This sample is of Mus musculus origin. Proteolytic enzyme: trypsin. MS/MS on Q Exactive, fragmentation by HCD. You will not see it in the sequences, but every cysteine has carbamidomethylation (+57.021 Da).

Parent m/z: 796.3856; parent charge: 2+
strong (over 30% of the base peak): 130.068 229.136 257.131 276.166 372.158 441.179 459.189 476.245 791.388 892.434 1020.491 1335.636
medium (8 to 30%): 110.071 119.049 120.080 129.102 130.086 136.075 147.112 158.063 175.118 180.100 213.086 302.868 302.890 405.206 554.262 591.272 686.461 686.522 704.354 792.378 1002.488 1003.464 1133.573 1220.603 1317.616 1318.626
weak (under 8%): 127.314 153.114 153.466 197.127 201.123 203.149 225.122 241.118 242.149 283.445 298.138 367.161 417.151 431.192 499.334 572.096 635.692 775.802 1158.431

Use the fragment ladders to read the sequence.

In neutral form, the 2+ precursor at m/z 796.3856 has a mass of 1590.757 Da.

y ions read from the C-terminal end; the starting point is water plus a proton (19.018):
y1 175.118: +156.100 = R
y2 276.166: +101.048 = T
y3 405.206: +129.040 = E
y4 476.245: +71.039 = A
y5 591.272: +115.027 = D
y6 704.354: +113.082 = L/I
y7 791.388: +87.034 = S
y8 892.434: +101.046 = T
y9 1020.491: +128.057 = Q
y10 1133.573: +113.082 = L/I
y11 1220.603: +87.030 = S
y12 1335.636: +115.033 = D
Taking the last y ion from MH+ leaves 256.13 = maybe Q + Q

Take a proton (1.007) as the start and read the b series from the N-terminus:
b1 158.063: +157.056 = M with the terminal +26.02
b2 257.131: +99.068 = V
b3 372.158: +115.027 = D
b4 459.189: +87.031 = S

Peptide matched to the spectrum: [Delta:H(2)C(2)]-MVDSLQTSLDAETR, computed mass 1590.756 Da. Caveat: nothing in these steps tells L from I.

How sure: very likely, 90%
Fragment matches:
130.068: a1+
158.063: b1+
175.118: y1+
201.123: internal SL
229.136: a2+
242.149: internal LQ
257.131: b2+
276.166: y2+
372.158: b3+
405.206: y3+
431.192: a4+
441.179: b4-H2O+
459.189: b4+
476.245: y4+
554.262: b5-H2O+
591.272: y5+
704.354: y6+
791.388: y7+
892.434: y8+
1002.488: y9-H2O+
1003.464: y9-NH3+
1020.491: y9+
1133.573: y10+
1220.603: y11+
1317.616: y12-H2O+
1318.626: y12-H2O+ isotope
1335.636: y12+